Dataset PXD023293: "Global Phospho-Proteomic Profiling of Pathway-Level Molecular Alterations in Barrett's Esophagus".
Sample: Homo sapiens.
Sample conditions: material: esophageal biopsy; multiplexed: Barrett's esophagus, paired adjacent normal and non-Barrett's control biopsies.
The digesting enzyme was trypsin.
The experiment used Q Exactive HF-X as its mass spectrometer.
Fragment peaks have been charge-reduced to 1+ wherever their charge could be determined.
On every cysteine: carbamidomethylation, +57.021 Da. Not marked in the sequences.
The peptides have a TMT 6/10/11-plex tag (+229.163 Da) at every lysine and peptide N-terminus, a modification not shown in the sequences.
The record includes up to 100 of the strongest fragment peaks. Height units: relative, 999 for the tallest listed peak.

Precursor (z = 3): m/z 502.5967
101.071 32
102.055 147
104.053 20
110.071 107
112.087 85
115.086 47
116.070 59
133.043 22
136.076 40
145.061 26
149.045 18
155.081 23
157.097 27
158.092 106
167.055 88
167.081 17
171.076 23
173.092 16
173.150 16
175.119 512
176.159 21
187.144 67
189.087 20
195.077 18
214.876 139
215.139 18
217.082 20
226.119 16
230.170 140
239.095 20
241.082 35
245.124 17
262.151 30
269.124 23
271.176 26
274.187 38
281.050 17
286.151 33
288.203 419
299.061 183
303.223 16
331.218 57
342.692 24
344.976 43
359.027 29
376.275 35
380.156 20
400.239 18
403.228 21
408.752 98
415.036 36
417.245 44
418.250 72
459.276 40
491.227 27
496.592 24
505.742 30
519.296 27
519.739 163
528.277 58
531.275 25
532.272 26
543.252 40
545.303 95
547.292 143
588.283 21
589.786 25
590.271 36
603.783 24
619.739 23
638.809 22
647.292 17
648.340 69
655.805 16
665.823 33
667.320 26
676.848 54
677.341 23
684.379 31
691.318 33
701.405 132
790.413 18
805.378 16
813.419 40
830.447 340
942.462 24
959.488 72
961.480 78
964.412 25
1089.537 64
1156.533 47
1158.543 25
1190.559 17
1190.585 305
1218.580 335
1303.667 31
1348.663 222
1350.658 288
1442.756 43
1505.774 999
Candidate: TSEEERQEIR
Est. probability: 0.99
Formula: C58[13C]4H105N18[15N]O24
Calculated monoisotopic mass: 1504.7684 Da
Intensity explained: 61%
Bonds covered: 9 of 9
Protein's organism: Homo sapiens
Measured neutral mass: 1504.768 Da
Residues whose order the peaks leave open: none
Annotation: {"Q immonium": 101.07, "E immonium": 102.06, "R-NH3 immonium": 112.09, "y(1)-NH3": 158.09, "y(1)": 175.12, "intact tag": 230.17, "y(2)-NH3": 271.18, "y(2)": 288.20, "a(1)": 303.22, "b(1)": 331.22, "y(5)-NH3 2+": 342.69, "b(2)-H2O": 400.24, "y(3)": 417.25, "b(2)": 418.25, "prec-H2O 3+": 496.59, "a(3)": 519.30, "y(4)-NH3": 528.28, "internal-EERQ": 543.25, "y(4)": 545.30, "b(3)": 547.29, "y(9) 2+": 588.28, "y(5)-NH3": 684.38, "y(5)": 701.41, "b(5)": 805.38, "y(6)-NH3": 813.42, "y(6)": 830.45, "y(7)-NH3": 942.46, "y(7)": 959.49, "b(6)": 961.48, "b(7)": 1089.54, "y(9)-NH3": 1158.54, "a(8)": 1190.59, "b(8)": 1218.58, "prec": 1505.77}